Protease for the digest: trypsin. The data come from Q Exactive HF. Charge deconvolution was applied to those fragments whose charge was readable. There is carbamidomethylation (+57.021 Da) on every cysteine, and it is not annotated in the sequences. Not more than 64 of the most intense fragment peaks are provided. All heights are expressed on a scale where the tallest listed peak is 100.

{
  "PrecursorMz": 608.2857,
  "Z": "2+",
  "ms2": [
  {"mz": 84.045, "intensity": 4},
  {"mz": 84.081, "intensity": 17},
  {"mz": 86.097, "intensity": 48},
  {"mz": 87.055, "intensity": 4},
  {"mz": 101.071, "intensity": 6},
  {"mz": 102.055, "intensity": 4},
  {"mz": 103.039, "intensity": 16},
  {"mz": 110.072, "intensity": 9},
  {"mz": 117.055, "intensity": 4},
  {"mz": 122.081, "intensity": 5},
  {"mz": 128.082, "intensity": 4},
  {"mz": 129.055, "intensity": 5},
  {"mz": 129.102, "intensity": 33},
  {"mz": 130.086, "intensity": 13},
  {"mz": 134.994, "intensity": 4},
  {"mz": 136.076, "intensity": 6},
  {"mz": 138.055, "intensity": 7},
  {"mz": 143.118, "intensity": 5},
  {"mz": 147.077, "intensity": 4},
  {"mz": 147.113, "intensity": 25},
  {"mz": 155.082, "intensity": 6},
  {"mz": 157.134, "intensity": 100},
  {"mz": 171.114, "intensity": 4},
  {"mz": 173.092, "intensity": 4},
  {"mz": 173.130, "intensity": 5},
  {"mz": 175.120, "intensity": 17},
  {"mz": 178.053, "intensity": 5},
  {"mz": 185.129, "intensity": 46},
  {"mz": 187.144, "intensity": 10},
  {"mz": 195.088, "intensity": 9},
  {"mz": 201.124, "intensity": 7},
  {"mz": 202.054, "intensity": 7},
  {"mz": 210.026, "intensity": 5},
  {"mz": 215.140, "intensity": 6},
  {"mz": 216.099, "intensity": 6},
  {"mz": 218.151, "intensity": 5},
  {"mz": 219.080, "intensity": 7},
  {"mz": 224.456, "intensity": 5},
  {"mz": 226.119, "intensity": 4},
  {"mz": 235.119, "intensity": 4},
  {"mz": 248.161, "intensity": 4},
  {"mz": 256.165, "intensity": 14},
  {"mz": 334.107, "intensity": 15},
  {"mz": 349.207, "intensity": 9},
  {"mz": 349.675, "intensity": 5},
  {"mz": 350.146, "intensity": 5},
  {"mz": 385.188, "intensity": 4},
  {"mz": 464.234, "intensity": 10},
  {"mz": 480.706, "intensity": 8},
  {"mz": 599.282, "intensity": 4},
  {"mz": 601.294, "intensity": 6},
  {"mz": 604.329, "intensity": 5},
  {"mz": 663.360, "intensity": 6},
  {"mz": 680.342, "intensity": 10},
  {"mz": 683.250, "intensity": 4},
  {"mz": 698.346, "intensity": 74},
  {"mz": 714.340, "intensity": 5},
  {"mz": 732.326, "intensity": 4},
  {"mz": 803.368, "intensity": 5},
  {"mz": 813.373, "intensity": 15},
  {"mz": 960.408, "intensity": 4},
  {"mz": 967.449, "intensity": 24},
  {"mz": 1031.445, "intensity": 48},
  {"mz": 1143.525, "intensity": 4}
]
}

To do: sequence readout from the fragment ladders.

Precursor record: m/z 608.2857 | charge 2+ | neutral mass 1214.557 Da.

Reading the y ions from the C-terminus, with water plus a proton (19.018) as the start:
y1 147.113: +128.095 = K
y2 248.161: +101.048 = T
y3 349.207: +101.046 = T
y4 464.234: +115.027 = D
y5 601.294: +137.060 = H
y6 698.346: +97.052 = P
y7 813.373: +115.027 = D
y8 960.408: +147.035 = M(+15.99)
y9 1031.445: +71.037 = A
From the last y ion to the intact peptide (MH+): 184.12 = a gap, perhaps A + L/I

From a start of one proton (1.007), the b ions read from the N-terminal end:
b2 185.129: +184.122 = a gap, perhaps A + L/I
b3 256.165: +71.036 = A

Reading, N- to C-terminus: [184.122]AM[Oxidation]DPHDTTK (unresolved stretches are given as masses).

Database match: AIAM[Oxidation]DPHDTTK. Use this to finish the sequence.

184.122: AI, 184.121 by calculation
Peptide mass: 1214.560 Da (calculated).

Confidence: very strong, 99%
Labelled peaks: 147.113 [y1] | 248.161 [y2] | 349.207 [y3] | 464.234 [y4] | 601.294 [y5] | 698.346 [y6] | 349.675 [y6^2+] | 813.373 [y7] | 960.408 [y8] | 480.706 [y8^2+] | 1031.445 [y9] | 185.129 [b2] | 256.165 [b3] | 129.102 [y1-18] | 130.086 [y1-17] | 680.342 [y6-18] | 967.449 [y9-64] | 385.188 [b4-18] | 803.368 [b8-64] | 157.134 [a2] | 599.282 [p-18^2+] | 219.080 [AM[Oxidation] internal] | 235.119 [PH internal] | 334.107 [AM[Oxidation]D internal] | 350.146 [DPH internal] | 84.081 [immonium K-17] | 86.097 [immonium L/I] | 110.072 [immonium H]